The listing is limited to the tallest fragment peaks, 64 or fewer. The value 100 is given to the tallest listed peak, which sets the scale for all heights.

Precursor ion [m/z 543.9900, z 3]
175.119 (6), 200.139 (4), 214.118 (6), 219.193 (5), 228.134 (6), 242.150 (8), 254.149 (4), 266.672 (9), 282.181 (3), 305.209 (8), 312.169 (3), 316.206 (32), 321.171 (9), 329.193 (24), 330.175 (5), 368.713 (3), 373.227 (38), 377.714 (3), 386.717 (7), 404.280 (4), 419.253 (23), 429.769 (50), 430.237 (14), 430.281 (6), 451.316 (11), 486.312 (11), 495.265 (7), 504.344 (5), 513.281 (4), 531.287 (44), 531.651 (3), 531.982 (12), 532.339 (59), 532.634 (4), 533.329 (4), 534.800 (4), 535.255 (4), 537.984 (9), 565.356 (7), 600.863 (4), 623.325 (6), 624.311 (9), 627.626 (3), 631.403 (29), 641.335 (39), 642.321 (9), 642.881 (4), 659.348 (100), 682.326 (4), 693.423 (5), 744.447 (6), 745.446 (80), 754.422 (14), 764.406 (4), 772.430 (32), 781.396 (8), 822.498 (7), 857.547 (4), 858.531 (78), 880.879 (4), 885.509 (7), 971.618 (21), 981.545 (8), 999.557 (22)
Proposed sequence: [+304.2054]-NIVNLLQTTPGR
Confidence in the match: 99%
Modified residues: an iTRAQ 8-plex tag on the N-terminus
Precursor mass error: -2.1 ppm
Matched intensity: 70%
Bonds covered: 10 of 11
Fragment assignments: [(659.348, "y6"), (745.446, "b4"), (858.531, "b5"), (532.339, "b2"), (531.287, "y5"), (641.335, "y6-H2O"), (772.430, "y7"), (631.403, "b3"), (329.193, "y3"), (419.253, "b1"), (999.557, "y9"), (971.618, "b6"), (754.422, "y7-H2O"), (430.237, "y4"), (321.171, "y6-H2O++"), (642.321, "y6-NH3"), (537.984, "prec-H2O+++"), (305.209, "intact tag"), (981.545, "y9-H2O"), (242.150, "LQ internal"), (386.717, "y7++"), (885.509, "y8"), (214.118, "VN internal"), (175.119, "y1"), (228.134, "NL internal"), (330.175, "y6++"), (504.344, "a2"), (513.281, "y5-H2O"), (200.139, "NL-CO internal"), (312.169, "y3-NH3"), (377.714, "y7-H2O++")]

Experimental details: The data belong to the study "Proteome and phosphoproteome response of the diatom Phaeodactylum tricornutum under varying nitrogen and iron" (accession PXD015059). The sample under study is from Phaeodactylum tricornutum. The sample: material: cells. The enzyme used for digestion was trypsin. Spectra from LTQ Orbitrap Velos.